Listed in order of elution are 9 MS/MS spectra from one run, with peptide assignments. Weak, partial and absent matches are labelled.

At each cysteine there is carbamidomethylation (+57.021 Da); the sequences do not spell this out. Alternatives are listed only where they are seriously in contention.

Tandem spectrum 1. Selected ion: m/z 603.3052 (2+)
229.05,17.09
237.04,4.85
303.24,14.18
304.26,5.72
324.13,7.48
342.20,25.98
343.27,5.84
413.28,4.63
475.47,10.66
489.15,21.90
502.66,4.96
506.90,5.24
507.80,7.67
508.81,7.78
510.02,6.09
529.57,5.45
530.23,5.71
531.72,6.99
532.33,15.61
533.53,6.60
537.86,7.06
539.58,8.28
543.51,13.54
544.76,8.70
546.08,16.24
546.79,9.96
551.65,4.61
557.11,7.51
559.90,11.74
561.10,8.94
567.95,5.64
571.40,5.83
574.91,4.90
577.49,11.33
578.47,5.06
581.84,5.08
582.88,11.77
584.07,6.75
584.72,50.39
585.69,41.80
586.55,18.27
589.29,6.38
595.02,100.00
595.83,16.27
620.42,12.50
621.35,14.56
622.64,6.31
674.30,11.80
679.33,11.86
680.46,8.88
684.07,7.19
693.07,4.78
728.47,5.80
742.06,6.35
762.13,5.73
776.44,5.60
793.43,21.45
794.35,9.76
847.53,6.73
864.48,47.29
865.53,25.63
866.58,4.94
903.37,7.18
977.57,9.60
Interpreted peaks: 303.24 [y2], 532.33 [y5], 679.33 [y6], 793.43 [y7], 864.48 [y8], 977.57 [y9], 229.05 [b2], 342.20 [b3], 413.28 [b4], 674.30 [b6], 903.37 [b9], 776.44 [y7-NH3], 324.13 [b3-H2O], 794.35 [y7+i], 865.53 [y8+i]
Match: NNIANFGGDRK
P(correct): 0.99
Runners-up: nothing close
Mods: none | Precursor mass error: +0.8 ppm | Bond coverage: 6 of 10 | Protein: Carboxylic ester hydrolase (ACA1_183640, L8H9L6) | Residues: 189-199 | Organism: Acanthamoeba castellanii | Residues whose order the peaks leave open: G7-D9, R10-K11

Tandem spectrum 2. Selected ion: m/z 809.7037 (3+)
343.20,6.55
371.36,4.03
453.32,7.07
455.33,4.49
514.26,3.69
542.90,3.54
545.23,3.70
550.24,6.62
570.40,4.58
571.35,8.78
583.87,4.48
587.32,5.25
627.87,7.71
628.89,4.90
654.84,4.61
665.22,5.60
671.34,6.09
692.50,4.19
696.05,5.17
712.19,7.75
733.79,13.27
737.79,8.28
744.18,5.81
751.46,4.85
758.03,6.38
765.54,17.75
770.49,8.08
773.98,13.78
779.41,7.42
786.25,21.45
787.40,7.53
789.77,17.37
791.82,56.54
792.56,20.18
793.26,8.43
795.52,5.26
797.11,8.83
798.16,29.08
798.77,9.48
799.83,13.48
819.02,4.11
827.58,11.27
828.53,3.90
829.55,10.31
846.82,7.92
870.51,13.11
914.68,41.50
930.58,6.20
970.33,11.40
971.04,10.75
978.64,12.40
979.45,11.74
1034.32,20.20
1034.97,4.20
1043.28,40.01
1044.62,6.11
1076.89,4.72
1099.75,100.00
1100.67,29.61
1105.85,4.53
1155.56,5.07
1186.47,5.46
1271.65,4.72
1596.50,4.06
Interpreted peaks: 570.40 [y9(2+)], 627.87 [y10(2+)], 914.68 [y15(2+)], 978.64 [y16(2+)], 1043.28 [y17(2+)], 1099.75 [y18(2+)], 343.20 [b3], 671.34 [b6], 1044.62 [b9], 587.32 [b10(2+)], 779.41 [y6-H2O], 455.33 [b4-NH3], 1034.32 [y17-H2O(2+) or y17-NH3(2+)]
Match: TQLEQAEEDEDLNDKHEVER
P(correct): 0.90
Runners-up: nothing close
Mods: none | Precursor mass error: +2.4 ppm | Bond coverage: 8 of 19 | Protein: PH domain containing protein (ACA1_176140, L8HKL1) | Residues: 253-272 | Organism: Acanthamoeba castellanii | Residues whose order the peaks leave open: T1-Q2, E7-D9, L12-R20

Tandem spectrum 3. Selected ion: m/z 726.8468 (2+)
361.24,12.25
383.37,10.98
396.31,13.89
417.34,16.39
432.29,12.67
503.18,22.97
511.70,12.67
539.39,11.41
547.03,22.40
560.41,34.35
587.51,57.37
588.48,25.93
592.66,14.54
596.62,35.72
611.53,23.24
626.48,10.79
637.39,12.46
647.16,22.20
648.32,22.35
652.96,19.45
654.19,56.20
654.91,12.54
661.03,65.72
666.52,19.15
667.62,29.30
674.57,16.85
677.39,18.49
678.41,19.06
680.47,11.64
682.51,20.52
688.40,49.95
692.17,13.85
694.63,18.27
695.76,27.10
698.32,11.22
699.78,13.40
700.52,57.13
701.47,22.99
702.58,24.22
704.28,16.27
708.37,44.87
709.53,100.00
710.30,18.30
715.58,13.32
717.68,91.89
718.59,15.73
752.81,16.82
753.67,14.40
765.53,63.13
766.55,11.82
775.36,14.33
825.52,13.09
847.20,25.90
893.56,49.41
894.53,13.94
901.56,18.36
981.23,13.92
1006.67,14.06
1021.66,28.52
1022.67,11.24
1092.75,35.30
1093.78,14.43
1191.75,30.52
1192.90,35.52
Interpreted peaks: no ion series assigned
Match: unidentified

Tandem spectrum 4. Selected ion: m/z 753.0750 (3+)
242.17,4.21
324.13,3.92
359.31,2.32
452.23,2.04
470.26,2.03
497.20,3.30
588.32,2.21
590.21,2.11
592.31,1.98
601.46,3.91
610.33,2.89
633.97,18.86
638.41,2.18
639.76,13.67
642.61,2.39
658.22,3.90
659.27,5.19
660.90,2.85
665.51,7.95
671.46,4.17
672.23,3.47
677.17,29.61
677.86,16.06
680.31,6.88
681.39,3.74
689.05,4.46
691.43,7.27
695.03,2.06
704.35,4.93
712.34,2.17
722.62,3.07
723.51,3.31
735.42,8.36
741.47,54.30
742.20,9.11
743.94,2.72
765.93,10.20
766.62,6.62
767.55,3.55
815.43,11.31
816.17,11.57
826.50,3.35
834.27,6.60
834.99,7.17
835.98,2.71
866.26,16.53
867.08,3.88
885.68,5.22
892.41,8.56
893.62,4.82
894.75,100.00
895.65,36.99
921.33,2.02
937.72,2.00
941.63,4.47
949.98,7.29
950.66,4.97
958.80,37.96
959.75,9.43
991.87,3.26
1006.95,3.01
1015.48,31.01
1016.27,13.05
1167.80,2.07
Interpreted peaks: 359.31 [y3], 601.46 [y10(2+)], 722.62 [y12(2+)], 765.93 [y13(2+)], 815.43 [y14(2+)], 866.26 [y15(2+)], 894.75 [y16(2+)], 958.80 [y17(2+)], 639.76 [y17(3+)], 1015.48 [y18(2+)], 677.17 [y18(3+)], 470.26 [b4], 892.41 [b16(2+)], 242.17 [y2-H2O], 452.23 [b4-H2O], 610.33 [b6-H2O], 633.97 [b17(3+) or y17-NH3(3+)]
Match: EVLQGTVSELHLADKYDVIK
P(correct): 0.99
Runners-up: nothing close
Mods: none | Precursor mass error: +1.3 ppm | Bond coverage: 10 of 19 | Protein: Vinculin (ACA1_232820, L8H0Z3) | Residues: 114-133 | Organism: Acanthamoeba castellanii | Residues whose order the peaks leave open: E1-V2, E9-L10, H11-Y16, V18-K20

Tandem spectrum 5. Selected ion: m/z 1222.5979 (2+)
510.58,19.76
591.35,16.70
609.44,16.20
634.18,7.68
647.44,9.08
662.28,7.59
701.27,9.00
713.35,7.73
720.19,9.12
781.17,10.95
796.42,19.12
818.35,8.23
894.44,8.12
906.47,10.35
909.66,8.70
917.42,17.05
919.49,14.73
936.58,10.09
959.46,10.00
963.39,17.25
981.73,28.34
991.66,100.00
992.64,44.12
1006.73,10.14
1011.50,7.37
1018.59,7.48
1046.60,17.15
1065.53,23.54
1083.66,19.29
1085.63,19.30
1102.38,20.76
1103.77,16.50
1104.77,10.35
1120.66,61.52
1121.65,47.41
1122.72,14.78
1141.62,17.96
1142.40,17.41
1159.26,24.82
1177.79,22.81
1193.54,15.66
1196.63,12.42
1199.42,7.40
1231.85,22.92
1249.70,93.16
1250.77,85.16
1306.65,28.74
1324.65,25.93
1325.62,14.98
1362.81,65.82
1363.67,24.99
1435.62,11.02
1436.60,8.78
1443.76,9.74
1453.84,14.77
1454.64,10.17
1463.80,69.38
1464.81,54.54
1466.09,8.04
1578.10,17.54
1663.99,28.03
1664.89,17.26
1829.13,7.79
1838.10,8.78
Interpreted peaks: 609.44 [y5], 894.44 [y8], 991.66 [y9], 1120.66 [y10], 1249.70 [y11], 1362.81 [y12], 1463.80 [y13], 1663.99 [y15], 1324.65 [b11], 1453.84 [b12], 591.35 [y5-H2O], 1065.53 [b9-NH3], 1306.65 [b11-H2O], 1435.62 [b12-H2O], 992.64 [y9+i], 1121.65 [y10+i], 1250.77 [y11+i], 1325.62 [b11+i], 1363.67 [y12+i], 1436.60 [b12-H2O+i], 1454.64 [b12+i], 1464.81 [y13+i], 1664.89 [y15+i]
Match: LECQSYSLTIEEPVSVEYVAK
P(correct): 0.90
Runners-up: nothing close
Mods: only the fixed ones | Precursor mass error: -0.7 ppm | Bond coverage: 8 of 20 | Protein: Proteasome subunit alpha type (ACA1_174500, L8HGV0) | Residues: 89-109 | Organism: Acanthamoeba castellanii | Residues whose order the peaks leave open: L1-Y6, S7-L8, V14-V16, E17-K21

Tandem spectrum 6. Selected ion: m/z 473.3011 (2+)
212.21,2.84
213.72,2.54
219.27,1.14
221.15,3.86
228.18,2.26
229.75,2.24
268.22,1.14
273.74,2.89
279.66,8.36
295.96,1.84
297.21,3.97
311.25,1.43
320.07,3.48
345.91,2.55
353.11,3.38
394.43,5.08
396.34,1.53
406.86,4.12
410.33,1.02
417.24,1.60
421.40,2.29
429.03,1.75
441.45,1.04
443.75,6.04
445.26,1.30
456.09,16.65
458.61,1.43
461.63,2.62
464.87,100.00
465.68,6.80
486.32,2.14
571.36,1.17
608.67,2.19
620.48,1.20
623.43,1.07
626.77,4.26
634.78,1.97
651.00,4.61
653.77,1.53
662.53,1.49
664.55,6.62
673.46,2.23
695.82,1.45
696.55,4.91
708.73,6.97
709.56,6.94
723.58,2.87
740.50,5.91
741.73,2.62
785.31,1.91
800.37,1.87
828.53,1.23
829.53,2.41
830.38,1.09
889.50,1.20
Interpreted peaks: no ion series assigned
Match: no reliable match

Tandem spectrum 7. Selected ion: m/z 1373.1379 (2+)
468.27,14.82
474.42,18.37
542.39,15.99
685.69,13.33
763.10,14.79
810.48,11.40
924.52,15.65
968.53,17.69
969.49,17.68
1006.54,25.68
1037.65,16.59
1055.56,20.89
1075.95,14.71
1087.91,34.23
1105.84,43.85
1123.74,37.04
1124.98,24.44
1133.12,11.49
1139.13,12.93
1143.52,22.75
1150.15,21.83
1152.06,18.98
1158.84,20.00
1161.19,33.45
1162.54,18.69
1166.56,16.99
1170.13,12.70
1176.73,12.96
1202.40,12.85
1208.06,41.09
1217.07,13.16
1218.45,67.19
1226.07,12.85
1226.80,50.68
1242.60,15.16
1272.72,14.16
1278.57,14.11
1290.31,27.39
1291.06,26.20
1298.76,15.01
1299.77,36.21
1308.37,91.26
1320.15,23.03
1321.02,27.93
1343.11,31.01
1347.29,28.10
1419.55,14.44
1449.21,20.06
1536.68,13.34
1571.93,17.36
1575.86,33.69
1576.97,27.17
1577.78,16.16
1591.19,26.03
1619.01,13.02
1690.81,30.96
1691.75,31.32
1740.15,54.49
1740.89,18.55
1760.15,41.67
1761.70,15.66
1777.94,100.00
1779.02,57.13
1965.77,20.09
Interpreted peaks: no ion series assigned
Match: no peptide assigned

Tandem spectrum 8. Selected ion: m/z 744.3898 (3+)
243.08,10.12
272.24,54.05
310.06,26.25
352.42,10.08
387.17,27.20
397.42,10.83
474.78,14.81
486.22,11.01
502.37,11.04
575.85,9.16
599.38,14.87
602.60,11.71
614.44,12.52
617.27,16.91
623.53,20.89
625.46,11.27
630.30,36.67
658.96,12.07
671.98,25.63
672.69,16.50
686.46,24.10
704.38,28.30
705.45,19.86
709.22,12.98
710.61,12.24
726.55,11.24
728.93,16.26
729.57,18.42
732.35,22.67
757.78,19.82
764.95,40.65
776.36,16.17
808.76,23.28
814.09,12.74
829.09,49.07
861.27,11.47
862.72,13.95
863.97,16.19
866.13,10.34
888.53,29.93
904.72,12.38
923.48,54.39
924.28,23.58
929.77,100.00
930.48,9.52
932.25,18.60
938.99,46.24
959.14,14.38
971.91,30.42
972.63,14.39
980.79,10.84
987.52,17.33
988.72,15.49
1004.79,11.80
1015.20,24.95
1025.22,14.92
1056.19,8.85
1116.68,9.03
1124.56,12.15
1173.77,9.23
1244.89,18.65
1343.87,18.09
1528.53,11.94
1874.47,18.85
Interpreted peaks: 272.24 [y2], 387.17 [y3], 617.27 [y5], 704.38 [y6], 888.53 [y8], 987.52 [y9], 1116.68 [y10], 243.08 [b3], 1343.87 [b13], 672.69 [b13(2+)], 728.93 [b14(2+)], 923.48 [b18(2+)], 980.79 [b19(2+)], 599.38 [y5-H2O], 929.77 [y17-H2O(2+)], 486.22 [b5-NH3], 971.91 [b19-H2O(2+)]
Match: NAGIFVSEILAEVIASETDPR
P(correct): 0.90
Runners-up: nothing close
Mods: none | Precursor mass error: -0.2 ppm | Bond coverage: 9 of 20 | Protein: Peptidase family m1 domain containing protein (ACA1_217330, L8GQB4) | Residues: 593-613 | Organism: Acanthamoeba castellanii | Residues whose order the peaks leave open: N1-G3, I4-A11, E17-T18, P20-R21

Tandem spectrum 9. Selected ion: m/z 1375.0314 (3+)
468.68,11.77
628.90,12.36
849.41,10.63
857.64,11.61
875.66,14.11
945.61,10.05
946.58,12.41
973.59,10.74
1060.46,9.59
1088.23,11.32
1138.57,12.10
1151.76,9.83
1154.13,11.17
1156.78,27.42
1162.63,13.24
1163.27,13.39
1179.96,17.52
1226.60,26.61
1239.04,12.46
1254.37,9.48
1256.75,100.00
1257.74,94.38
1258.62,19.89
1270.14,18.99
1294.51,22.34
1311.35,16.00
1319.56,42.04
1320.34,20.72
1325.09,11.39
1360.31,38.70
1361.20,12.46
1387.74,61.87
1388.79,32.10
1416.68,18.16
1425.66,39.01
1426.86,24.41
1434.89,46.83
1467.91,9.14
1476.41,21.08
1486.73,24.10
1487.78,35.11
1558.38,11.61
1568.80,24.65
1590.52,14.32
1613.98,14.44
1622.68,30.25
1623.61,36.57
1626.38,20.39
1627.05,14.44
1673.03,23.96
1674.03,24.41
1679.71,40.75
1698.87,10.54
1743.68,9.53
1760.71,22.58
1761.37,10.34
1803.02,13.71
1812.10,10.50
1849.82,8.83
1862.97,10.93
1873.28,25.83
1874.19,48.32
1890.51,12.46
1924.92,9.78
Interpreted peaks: 945.61 [y9], 1256.75 [y12], 628.90 [y12(2+)], 1387.74 [y13], 1673.03 [y15], 1088.23 [y19(2+)], 1156.78 [y20(2+)], 1270.14 [y22(2+)], 1476.41 [y26(2+)], 1622.68 [y28(2+)], 1760.71 [y30(2+)], 1873.28 [y33(2+)], 1698.87 [b15], 1812.10 [b16], 1568.80 [b14-NH3], 1319.56 [y23(2+) or b22(2+)], 1425.66 [b24-H2O(2+) or b24-NH3(2+)], 1486.73 [b13 or y14], 1257.74 [y12+i], 1388.79 [y13+i], 1674.03 [y15+i]
Match: YTNPGAYLEYAENVILHSTWQWVMPTLAQQLSASIK
P(correct): 0.90
Runners-up: nothing close
Mods: none | Precursor mass error: +3.9 ppm | Bond coverage: 12 of 35 | Protein: Carboxylic ester hydrolase (ACA1_183640, L8H9L6) | Residues: 222-257 | Organism: Acanthamoeba castellanii | Residues whose order the peaks leave open: Y1-N3, P4-A6, Y7-L8, E9-Y10, A11-V14, S18-Q21, W22-V23, P25-L27, A28-K36

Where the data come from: The sample was obtained from Acanthamoeba castellanii. The study characterises extracellular vesicles released by the free-living amoeba Acanthamoeba castellanii and tests their effects on host cells. Vesicles purified from culture supernatant were profiled by label-free LC-MS/MS proteomics in a single run. The sample: strain: ATCC 30010; material: extracellular vesicles from culture supernatant; medium: PYG medium (proteose peptone yeast extract glucose); extract: exosome-like vesicle protein, trypsin digest, desalted. Peptides were generated by digestion with trypsin. The instrument was LTQ Orbitrap, and the fragmentation method was CID. The fragment scans are low resolution (about ±0.5 m/z).